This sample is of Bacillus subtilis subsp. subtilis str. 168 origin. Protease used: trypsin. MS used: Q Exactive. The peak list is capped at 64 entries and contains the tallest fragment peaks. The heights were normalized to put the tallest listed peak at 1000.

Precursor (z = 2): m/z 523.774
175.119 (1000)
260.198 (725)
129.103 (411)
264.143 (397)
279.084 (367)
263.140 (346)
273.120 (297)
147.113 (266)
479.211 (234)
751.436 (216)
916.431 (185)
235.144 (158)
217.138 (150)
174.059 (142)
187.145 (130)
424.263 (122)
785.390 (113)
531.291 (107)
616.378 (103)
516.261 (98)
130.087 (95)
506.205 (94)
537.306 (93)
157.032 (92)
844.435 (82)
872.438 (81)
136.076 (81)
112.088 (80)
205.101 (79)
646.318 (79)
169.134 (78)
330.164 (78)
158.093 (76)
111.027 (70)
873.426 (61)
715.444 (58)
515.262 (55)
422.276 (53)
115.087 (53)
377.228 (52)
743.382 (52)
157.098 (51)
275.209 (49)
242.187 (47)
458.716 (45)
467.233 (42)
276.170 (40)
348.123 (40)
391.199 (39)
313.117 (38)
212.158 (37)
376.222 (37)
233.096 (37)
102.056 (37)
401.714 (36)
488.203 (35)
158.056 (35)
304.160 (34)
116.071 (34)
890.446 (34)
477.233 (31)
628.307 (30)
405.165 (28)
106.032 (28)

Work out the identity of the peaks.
{"175.119": "y1+", "304.160": "y2+", "531.291": "y4+", "646.318": "y5+", "401.714": "y6++", "467.233": "y7++", "516.261": "b4+", "743.382": "b6+", "872.438": "b7+", "158.093": "y1-NH3+", "628.307": "y5-H2O+", "785.390": "y6-NH3+", "916.431": "y7-NH3+", "458.716": "y7-NH3++", "217.138": "a2+", "844.435": "a7+", "515.262": "precursor-NH3++", "102.056": "imm E", "112.088": "imm R-NH3"}

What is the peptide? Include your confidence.
IMRDINER
Estimated probability: 99%

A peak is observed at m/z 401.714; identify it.
That's y6++ at m/z 401.714, in other words the last 6 residues (RDINER), charge 2+.

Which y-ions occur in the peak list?
y1, y2, y4, y5, y6 and y7.

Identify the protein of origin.
Uridine kinase (udk, O32033), residues 143 to 150.

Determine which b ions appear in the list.
b4, b6 and b7.